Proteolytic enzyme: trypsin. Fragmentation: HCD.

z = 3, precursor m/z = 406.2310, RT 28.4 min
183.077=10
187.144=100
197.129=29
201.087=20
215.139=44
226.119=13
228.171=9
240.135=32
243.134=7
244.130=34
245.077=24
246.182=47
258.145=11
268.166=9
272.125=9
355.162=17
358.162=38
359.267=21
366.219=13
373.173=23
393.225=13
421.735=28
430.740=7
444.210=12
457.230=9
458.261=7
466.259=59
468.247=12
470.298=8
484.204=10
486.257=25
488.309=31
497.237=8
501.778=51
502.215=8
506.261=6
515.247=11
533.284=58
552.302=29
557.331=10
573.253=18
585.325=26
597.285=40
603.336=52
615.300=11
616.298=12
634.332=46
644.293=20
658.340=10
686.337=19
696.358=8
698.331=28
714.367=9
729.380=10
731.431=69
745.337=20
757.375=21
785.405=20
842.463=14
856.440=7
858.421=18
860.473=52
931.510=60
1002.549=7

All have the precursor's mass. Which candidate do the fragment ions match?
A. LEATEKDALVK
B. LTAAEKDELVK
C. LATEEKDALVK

The peptide is LTAAEKDELVK (B). b and y ions matched to peaks: 6 for A, 17 for B and 7 for C.

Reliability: 99%
Peak labels: 246.182: y2; 359.267: y3; 488.309: y4; 603.336: y5; 731.431: y6; 366.219: y6++; 860.473: y7; 430.740: y7++; 931.510: y8; 466.259: y8++; 1002.549: y9; 501.778: y9++; 552.302: y10++; 215.139: b2; 486.257: b5; 729.380: b7; 858.421: b8; 228.171: y2-H2O; 470.298: y4-H2O; 585.325: y5-H2O; 842.463: y7-H2O; 421.735: y7-H2O++; 197.129: b2-H2O; 268.166: b3-H2O; 468.247: b5-H2O; 187.144: a2; 458.261: a5; 183.077: int. AE-H2O; 201.087: int. AE; 240.135: int. EK-H2O; 243.134: int. EL; 244.130: int. KD; 245.077: int. DE; 258.145: int. EK; 272.125: int. AAE; 355.162: int. EKD-H2O; 358.162: int. DEL; 373.173: int. EKD; 444.210: int. AEKD; 457.230: int. DELV; 502.215: int. EKDE